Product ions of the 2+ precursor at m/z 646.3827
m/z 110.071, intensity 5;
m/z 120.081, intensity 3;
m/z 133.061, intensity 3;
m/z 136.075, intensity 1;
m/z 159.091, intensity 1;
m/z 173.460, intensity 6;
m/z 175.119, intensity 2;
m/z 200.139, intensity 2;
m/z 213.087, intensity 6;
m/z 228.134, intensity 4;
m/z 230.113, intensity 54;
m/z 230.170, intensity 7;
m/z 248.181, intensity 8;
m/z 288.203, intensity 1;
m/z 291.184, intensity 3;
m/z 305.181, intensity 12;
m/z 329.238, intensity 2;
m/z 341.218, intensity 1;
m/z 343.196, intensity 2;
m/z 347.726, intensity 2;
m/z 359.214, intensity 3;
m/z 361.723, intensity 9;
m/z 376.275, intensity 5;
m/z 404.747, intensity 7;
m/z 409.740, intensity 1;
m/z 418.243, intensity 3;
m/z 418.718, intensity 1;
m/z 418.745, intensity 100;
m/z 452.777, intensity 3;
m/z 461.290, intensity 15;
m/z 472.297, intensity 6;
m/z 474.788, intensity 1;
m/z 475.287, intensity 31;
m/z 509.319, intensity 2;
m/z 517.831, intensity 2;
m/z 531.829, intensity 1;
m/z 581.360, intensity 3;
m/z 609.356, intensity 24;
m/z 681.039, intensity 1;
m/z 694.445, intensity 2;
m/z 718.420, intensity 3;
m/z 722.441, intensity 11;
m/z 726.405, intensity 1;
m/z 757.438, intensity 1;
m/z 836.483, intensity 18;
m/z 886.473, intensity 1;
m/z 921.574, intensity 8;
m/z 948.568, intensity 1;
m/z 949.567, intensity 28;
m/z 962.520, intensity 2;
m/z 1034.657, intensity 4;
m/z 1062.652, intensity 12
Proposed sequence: [TMT6plex]-ELHINLIPN
Reliability: almost certain, 99%
Mods: a TMT 6/10/11-plex tag on the N-terminus | Monoisotopic mass: 1290.7499 Da | Explained intensity: 79% | Measured neutral mass: 1290.751 Da
Ions assigned: 110.071 -> Imm-H; 133.061 -> y_1; 200.139 -> IN-CO internal; 213.087 -> y_2-NH3; 228.134 -> IN internal; 230.113 -> y_2; 230.170 -> intact tag; 341.218 -> INL internal; 343.196 -> y_3; 359.214 -> b_1; 361.723 -> b_4^2+; 409.740 -> b_5-H2O^2+; 418.745 -> b_5^2+; 472.297 -> b_2; 475.287 -> b_6^2+; 531.829 -> b_7^2+; 581.360 -> a_3; 609.356 -> b_3; 694.445 -> a_4; 722.441 -> b_4; 836.483 -> b_5; 921.574 -> a_6; 949.567 -> b_6; 1034.657 -> a_7; 1062.652 -> b_7

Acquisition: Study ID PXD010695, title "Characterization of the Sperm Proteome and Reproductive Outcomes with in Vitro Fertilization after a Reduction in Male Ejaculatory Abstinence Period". The sample was prepared from Homo sapiens. Sample details: material: sperm from semen; clinical group: normal. The peptides result from digestion with trypsin. Acquisition: HCD on Orbitrap Fusion.